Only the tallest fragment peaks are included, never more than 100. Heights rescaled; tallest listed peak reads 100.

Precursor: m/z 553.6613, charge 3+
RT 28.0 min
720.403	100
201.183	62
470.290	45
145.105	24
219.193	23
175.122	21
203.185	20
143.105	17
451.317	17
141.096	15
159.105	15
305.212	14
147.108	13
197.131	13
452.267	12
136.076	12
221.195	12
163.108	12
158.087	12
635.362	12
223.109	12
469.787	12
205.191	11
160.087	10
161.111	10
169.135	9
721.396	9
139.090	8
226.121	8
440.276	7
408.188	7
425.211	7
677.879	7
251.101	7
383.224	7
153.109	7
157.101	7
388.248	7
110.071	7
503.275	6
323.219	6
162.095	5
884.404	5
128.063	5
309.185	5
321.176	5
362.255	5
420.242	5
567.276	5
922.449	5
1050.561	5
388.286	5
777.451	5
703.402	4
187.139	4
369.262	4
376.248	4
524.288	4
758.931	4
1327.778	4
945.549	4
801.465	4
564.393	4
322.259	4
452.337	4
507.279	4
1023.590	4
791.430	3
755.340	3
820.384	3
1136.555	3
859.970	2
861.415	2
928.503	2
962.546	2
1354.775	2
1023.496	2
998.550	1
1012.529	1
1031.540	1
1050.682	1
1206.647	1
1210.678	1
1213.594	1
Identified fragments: 175.12 = y1 | 425.21 = y3 | 524.29 = y4 | 720.40 = y6 | 922.45 = y8 | 369.26 = b1^2 | 470.29 = b3^2 | 408.19 = y3-NH3 | 136.08 = imm. Y | 305.21 = tag ion
Ranking:
1) [iTRAQ8plex]-K[iTRAQ8plex]SDPVVSYR (very likely, 90%)
Formula: C60[13C]14H123N19[15N]2O21
Calculated mass: 1657.9613 Da
Intensity explained: 28%
Bond coverage: 5 of 8
Protein: Elongation factor 2 (EEF2, P13639)
Taxon: Homo sapiens
Measured neutral mass: 1657.962 Da
Order not fixed by the main ion series: S2-D3, P4-V5, S7-Y8

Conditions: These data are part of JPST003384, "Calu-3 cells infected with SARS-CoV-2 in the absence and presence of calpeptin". Species of origin: Homo sapiens. Sample conditions: strain: Calu-3; material: cells. Cleaved with trypsin. Acquired on TripleTOF 5600.